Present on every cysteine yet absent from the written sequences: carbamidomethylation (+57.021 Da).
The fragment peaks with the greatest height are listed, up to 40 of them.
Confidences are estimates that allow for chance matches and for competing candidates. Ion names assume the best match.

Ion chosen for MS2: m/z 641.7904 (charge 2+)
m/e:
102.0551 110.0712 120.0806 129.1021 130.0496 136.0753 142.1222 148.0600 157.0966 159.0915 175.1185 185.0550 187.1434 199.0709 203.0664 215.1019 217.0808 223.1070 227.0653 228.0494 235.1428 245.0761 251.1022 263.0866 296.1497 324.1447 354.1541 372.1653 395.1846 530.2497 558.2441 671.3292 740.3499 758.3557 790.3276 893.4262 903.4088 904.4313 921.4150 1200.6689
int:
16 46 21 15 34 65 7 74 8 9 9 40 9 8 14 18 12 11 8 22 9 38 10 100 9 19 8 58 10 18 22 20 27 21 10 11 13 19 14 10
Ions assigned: 148.0600 = y1 +E, 263.0866 = y2 +D, 372.1653 = b3 +YAH, 558.2441 = b4 +W, 671.3292 = b5 +L, 758.3557 = b6 +S, 921.4150 = b7 +Y, 130.0496 = y1-H2O, 245.0761 = y2-H2O, 354.1541 = b3-H2O, 740.3499 = b6-H2O, 903.4088 = b7-H2O, 530.2497 = a4, 893.4262 = a7, 215.1019 = VD internal, 223.1070 = SY-CO internal, 251.1022 = SY internal, 296.1497 = HW-CO internal, 324.1447 = HW internal, 395.1846 = AHW internal, 102.0551 = immonium E, 110.0712 = immonium H, 136.0753 = immonium Y, 159.0915 = immonium W
Ranking: {"YAHWLSYVDE": "very high, 99%"}
Calculated mass: 1281.5666 Da
Precursor mass error: -0.3 ppm
Explained intensity: 75%
Backbone bonds with an ion: 7 of 9
Measured neutral mass: 1281.566 Da
Order taken from the database: Y1-H3

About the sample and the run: Digest: trypsin. Instrument for these spectra: Q Exactive. Charge deconvolution was applied to those fragments whose charge was readable.